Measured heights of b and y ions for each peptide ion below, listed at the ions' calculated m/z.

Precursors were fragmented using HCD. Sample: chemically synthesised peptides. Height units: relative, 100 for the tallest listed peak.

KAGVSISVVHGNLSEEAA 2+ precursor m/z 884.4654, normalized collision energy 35
```text
161.092 ... 12 [y2]
200.139 ... 25 [b2]
257.161 ... 10 [b3]
290.135 ... 4 [y3]
356.229 ... 38 [b4]
443.261 ... 18 [b5]
489.790 ... 19 [b10^2]
518.301 ... 30 [b11^2]
556.345 ... 23 [b6]
575.322 ... 100 [b12^2]
631.864 ... 43 [b13^2]
643.377 ... 9 [b7]
675.380 ... 19 [b14^2]
739.902 ... 26 [b15^2]
742.446 ... 22 [b8]
804.423 ... 39 [b16^2]
839.942 ... 22 [b17^2]
841.514 ... 40 [b9]
927.417 ... 35 [y9]
978.573 ... 27 [b10]
1026.485 ... 6 [y10]
1035.595 ... 4 [b11]
1125.553 ... 4 [y11]
1149.637 ... 9 [b12]
1212.585 ... 13 [y12]
1262.722 ... 6 [b13]
1412.702 ... 10 [y14]
1478.796 ... 4 [b15]
```

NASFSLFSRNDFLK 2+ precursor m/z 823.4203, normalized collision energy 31
```text
147.113 ... 100 [y1]
186.087 ... 100 [b2]
260.197 ... 57 [y2]
273.119 ... 43 [b3]
407.265 ... 57 [y3]
613.830 ... 14 [y10^2]
620.291 ... 43 [b11^2]
687.364 ... 29 [y11^2]
730.880 ... 86 [y12^2]
766.399 ... 29 [y13^2]
879.468 ... 43 [y7]
1026.537 ... 86 [y8]
1139.621 ... 43 [y9]
1226.653 ... 86 [y10]
1239.575 ... 100 [b11]
1373.721 ... 43 [y11]
1386.644 ... 57 [b12]
1460.753 ... 29 [y12]
1499.728 ... 57 [b13]
```

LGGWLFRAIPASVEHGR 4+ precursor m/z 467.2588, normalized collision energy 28
```text
171.113 ... 20 [b2]
175.119 ... 3 [y1]
185.103 ... 7 [y3^2]
228.134 ... 3 [b3]
232.140 ... 9 [y2]
249.625 ... 5 [y4^2]
284.816 ... 1 [y8^3]
299.159 ... 9 [y5^2]
342.675 ... 17 [y6^2]
369.199 ... 38 [y3]
378.193 ... 3 [y7^2]
414.214 ... 6 [b4]
426.720 ... 98 [y8^2]
447.246 ... 4 [y12^3]
451.256 ... 8 [b8^2]
483.262 ... 3 [y9^2]
484.941 ... 9 [y13^3]
498.242 ... 48 [y4]
546.967 ... 9 [y14^3]
565.974 ... 18 [y15^3]
584.981 ... 39 [y16^3]
596.831 ... 3 [y11^2]
597.310 ... 22 [y5]
670.365 ... 31 [y12^2]
684.342 ... 54 [y6]
726.907 ... 42 [y13^2]
755.379 ... 31 [y7]
819.947 ... 3 [y14^2]
852.432 ... 100 [y8]
901.504 ... 54 [b8]
1014.588 ... 5 [b9]
```

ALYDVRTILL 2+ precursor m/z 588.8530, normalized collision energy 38
```text
132.102 ... 48 [y1]
185.128 ... 27 [b2]
245.186 ... 25 [y2]
615.419 ... 14 [y5]
714.487 ... 100 [y6]
819.436 ... 22 [b7]
829.514 ... 47 [y7]
932.520 ... 21 [b8]
992.578 ... 92 [y8]
1045.604 ... 10 [b9]
```

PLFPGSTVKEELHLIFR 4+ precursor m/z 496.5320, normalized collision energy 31
```text
175.119 ... 3 [y1]
211.144 ... 24 [b2]
322.187 ... 5 [y2]
343.211 ... 11 [y5^2]
358.213 ... 8 [b3]
399.753 ... 7 [y6^2]
428.587 ... 1 [y10^3]
435.271 ... 15 [y3]
455.265 ... 1 [b4]
462.270 ... 2 [y11^3]
479.258 ... 3 [b13^3]
491.280 ... 3 [y12^3]
510.288 ... 3 [y13^3]
512.287 ... 1 [b5]
528.790 ... 5 [b10^2]
542.638 ... 100 [y14^3]
548.355 ... 22 [y4]
591.661 ... 40 [y15^3]
592.843 ... 15 [y9^2]
599.319 ... 4 [b6]
642.377 ... 5 [y10^2]
649.853 ... 1 [b12^2]
685.414 ... 7 [y5]
692.901 ... 3 [y11^2]
700.366 ... 2 [b7]
718.383 ... 1 [b13^2]
736.417 ... 6 [y12^2]
764.928 ... 24 [y13^2]
798.498 ... 3 [y6]
813.454 ... 31 [y14^2]
927.530 ... 4 [b9]
1056.584 ... 5 [y8]
1184.679 ... 3 [y9]
```

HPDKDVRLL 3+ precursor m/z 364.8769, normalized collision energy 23
```text
132.102 ... 4 [y1]
235.119 ... 8 [b2]
239.624 ... 2 [b4^2]
245.186 ... 2 [y2]
297.138 ... 15 [b5^2]
308.195 ... 1 [y5^2]
346.672 ... 2 [b6^2]
350.146 ... 7 [b3]
372.242 ... 10 [y6^2]
401.287 ... 16 [y3]
424.722 ... 5 [b7^2]
429.756 ... 5 [y7^2]
478.282 ... 100 [y8^2]
481.264 ... 6 [b8^2]
500.355 ... 29 [y4]
593.268 ... 2 [b5]
615.382 ... 24 [y5]
743.477 ... 5 [y6]
858.504 ... 5 [y7]
```

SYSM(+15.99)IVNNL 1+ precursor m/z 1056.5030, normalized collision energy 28
```text
246.145 ... 8 [y2]
251.103 ... 6 [b2]
338.135 ... 15 [b3]
360.188 ... 20 [y3]
459.256 ... 12 [y4]
485.170 ... 100 [b4]
572.340 ... 8 [y5]
598.254 ... 98 [b5]
697.323 ... 46 [b6]
719.376 ... 4 [y6]
806.408 ... 4 [y7]
811.365 ... 12 [b7]
925.408 ... 15 [b8]
```

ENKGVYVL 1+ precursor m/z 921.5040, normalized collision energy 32
```text
372.188 ... 33 [b3]
429.209 ... 69 [b4]
528.278 ... 100 [b5]
678.419 ... 37 [y6]
691.341 ... 63 [b6]
790.409 ... 46 [b7]
```

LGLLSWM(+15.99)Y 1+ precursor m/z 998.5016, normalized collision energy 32
```text
171.113 ... 6 [b2]
182.081 ... 10 [y1]
284.197 ... 50 [b3]
329.117 ... 100 [y2]
397.281 ... 6 [b4]
484.313 ... 7 [b5]
515.196 ... 51 [y3]
602.228 ... 10 [y4]
670.392 ... 8 [b6]
715.312 ... 5 [y5]
817.428 ... 10 [b7]
```

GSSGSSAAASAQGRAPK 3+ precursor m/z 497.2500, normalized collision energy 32
```text
145.061 ... 31 [b2]
147.113 ... 6 [y1]
232.093 ... 7 [b3]
244.166 ... 17 [y2]
315.203 ... 5 [y3]
328.696 ... 3 [y6^2]
364.214 ... 8 [y7^2]
407.730 ... 19 [y8^2]
471.304 ... 2 [y4]
478.767 ... 48 [y10^2]
514.286 ... 41 [y11^2]
528.325 ... 26 [y5]
557.802 ... 67 [y12^2]
601.318 ... 51 [y13^2]
629.829 ... 90 [y14^2]
656.384 ... 25 [y6]
673.345 ... 100 [y15^2]
727.421 ... 25 [y7]
814.453 ... 39 [y8]
885.490 ... 34 [y9]
956.527 ... 21 [y10]
1027.564 ... 6 [y11]
```